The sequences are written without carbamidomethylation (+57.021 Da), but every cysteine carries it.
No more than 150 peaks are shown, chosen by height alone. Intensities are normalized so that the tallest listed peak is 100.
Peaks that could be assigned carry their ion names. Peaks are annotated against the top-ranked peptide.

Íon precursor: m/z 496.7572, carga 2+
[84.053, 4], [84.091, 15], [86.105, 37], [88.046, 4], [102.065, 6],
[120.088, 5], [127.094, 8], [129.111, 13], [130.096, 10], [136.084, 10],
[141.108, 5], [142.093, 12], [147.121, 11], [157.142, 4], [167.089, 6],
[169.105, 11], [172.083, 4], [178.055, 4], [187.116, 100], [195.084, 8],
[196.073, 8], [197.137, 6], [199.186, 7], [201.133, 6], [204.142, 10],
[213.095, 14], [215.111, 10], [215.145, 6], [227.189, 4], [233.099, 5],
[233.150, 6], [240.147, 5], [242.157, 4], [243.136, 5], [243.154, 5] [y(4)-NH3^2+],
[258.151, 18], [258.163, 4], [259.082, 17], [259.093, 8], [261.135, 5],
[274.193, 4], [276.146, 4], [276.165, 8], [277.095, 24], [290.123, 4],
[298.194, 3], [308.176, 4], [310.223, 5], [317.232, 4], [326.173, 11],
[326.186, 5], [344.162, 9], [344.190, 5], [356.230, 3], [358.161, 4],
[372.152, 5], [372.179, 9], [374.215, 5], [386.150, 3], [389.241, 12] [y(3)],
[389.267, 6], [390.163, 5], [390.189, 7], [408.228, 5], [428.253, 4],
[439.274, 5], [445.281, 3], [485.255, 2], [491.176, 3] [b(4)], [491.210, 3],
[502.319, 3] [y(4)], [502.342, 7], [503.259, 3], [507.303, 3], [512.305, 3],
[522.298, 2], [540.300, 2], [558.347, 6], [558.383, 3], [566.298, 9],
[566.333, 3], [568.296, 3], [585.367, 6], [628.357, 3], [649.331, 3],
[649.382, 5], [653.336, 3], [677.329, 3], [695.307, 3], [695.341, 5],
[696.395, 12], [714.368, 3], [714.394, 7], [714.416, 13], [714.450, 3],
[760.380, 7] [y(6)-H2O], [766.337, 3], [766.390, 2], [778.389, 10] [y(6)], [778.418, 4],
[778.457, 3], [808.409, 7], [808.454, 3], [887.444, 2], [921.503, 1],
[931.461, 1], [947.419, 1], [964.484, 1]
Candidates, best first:
#1 DVEM(+15.99)ILEK (prob. 0.90)
PTMs: oxidation on M4 | Calculated monoisotopic mass: 991.4896 Da | Precursor error: +10.3 ppm | Matched intensity: 5% | Bond coverage: 3 of 7 | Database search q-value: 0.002

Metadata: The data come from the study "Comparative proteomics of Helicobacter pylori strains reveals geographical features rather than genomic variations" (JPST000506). Experimental condition: organism: Helicobacter pylori. Enzyme used for proteolysis: trypsin.